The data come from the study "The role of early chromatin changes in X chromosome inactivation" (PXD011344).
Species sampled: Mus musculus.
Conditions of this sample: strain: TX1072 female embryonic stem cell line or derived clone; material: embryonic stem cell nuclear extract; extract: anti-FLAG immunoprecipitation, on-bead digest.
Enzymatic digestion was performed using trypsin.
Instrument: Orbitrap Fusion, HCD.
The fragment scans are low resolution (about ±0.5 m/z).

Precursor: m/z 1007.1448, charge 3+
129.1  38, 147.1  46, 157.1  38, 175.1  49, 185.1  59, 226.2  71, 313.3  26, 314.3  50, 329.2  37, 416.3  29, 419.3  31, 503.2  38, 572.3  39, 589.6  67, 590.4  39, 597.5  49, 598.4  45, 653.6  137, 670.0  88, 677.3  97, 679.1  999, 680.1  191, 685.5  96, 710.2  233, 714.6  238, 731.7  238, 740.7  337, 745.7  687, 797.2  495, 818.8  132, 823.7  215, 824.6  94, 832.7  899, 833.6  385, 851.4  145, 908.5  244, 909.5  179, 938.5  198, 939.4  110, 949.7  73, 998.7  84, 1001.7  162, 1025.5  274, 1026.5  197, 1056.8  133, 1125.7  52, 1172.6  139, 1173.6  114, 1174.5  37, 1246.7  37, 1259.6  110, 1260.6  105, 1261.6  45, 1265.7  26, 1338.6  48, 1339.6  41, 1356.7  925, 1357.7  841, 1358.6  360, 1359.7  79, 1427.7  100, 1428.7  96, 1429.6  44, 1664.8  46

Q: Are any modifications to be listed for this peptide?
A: Negative.

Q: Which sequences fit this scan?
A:
#1 SSPKEELHPTASSQLAPSFSSSSSSSSGPR [0.99]

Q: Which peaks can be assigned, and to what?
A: 329.2 (y(3) +GPR), 416.3 (y(4) +S), 677.3 (y(7) +SSS), 851.4 (y(9) +SS), 938.5 (y(10) +S), 1025.5 (y(11) +S), 1259.6 (y(13) +SF), 1356.7 (y(14) +P), 679.1 (y(14)++), 1427.7 (y(15) +A), 714.6 (y(15)++), 1056.8 (y(22)++), 908.5 (b(8)), 589.6 (b(11)++ +PTA), 740.7 (b(14)++ +SSQ), 797.2 (b(15)++ +L), 832.7 (b(16)++ +A), 572.3 (y(6)-H2O), 1338.6 (y(14)-H2O), 823.7 (b(16)-H2O++), 147.1 (a(2)), 909.5 (b(8) isotope), 939.4 (y(10) isotope), 1026.5 (y(11) isotope), 1260.6 (y(13) isotope), 1339.6 (y(14)-H2O isotope), 1357.7 (y(14) isotope), 1428.7 (y(15) isotope)

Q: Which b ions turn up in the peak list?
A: b8, b11, b14, b15 and b16.